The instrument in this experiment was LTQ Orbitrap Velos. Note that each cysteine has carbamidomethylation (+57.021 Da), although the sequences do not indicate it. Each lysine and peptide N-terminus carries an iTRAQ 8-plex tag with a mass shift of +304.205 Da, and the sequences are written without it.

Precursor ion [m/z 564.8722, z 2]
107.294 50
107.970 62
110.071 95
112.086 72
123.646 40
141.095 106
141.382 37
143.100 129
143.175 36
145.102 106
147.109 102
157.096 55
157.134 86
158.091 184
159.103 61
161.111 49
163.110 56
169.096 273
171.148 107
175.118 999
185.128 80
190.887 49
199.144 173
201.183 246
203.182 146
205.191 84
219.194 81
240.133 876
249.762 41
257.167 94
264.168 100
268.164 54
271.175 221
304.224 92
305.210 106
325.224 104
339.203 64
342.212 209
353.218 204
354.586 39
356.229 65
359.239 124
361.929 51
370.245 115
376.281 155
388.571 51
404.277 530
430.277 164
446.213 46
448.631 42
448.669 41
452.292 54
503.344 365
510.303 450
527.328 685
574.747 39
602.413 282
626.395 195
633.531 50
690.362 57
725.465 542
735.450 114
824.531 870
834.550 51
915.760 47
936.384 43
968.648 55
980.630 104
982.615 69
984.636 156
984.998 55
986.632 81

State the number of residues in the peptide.
It has 8 residues.

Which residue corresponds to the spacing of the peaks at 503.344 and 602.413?
Here the gap is 99.069, a match for valine (V) with its residue mass of 99.068.

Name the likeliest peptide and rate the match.
VVVPAALR
Certainty: 99%

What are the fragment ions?
175.118 [y1] | 240.133 [int PAA] | 527.328 [y5] | 725.465 [y7] | 404.277 [b1] | 510.303 [y5-17] | 503.344 [b2] | 602.413 [b3] | 169.096 [int PA] | 271.175 [y2-17] | 342.212 [y3-17] | 353.218 [int PAAL] | 626.395 [y6] | 158.091 [y1-17] | 199.144 [int VV] | 430.277 [y4] | 376.281 [a1] | 359.239 [y3] | 171.148 [int VV-28] | 305.210 [whole tag] | 264.168 [y5^2] | 157.134 [int AL-28] | 185.128 [int AL] | 112.086 [immonium R-17] | 339.203 [int VPAA] | 268.164 [int VPA]

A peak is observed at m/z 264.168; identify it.
m/z 264.168 is assigned as y5^2, that is, the last 5 residues (PAALR), charge 2+.

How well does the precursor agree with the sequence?
The computed m/z is 564.8739; the error is therefore -3.1 ppm.

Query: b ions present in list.
b1, b2 and b3.

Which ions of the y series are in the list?
y1, y3, y4, y5, y6 and y7.